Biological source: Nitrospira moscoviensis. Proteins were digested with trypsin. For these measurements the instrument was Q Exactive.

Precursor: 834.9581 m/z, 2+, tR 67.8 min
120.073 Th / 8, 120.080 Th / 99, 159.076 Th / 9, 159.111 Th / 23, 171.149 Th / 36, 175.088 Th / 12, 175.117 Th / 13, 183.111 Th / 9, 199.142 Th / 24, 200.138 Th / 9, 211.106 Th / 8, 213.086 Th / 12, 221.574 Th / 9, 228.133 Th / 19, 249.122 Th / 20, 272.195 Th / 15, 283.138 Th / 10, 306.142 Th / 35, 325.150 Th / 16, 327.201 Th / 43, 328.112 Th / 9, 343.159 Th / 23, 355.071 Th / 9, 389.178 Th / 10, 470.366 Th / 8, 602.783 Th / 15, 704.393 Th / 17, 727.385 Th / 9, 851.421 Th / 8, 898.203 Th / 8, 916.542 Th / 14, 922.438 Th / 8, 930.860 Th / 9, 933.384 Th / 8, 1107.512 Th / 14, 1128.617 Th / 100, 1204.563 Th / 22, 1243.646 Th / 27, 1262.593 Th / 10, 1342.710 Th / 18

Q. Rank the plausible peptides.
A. VVQVDPDLVTVETVR
P(correct): 0.99
Competing matches: n/a

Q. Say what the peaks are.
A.
- a2+, 171.149
- y1+, 175.117
- b2+, 199.142
- b3+, 327.201
- int. DPD, 328.112
- int. QVD, 343.159
- y6+, 704.393
- y13-NH3++, 727.385
- y8+, 916.542
- y10+, 1128.617
- y11+, 1243.646
- y12+, 1342.710

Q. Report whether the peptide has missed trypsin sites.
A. None present.

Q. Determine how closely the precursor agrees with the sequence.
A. The calculated m/z comes out at 834.9620, for an error of -4.6 ppm.

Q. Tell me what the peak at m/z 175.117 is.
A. Peak at m/z 175.117, assigned y1+: the last residue (R), charge 1+.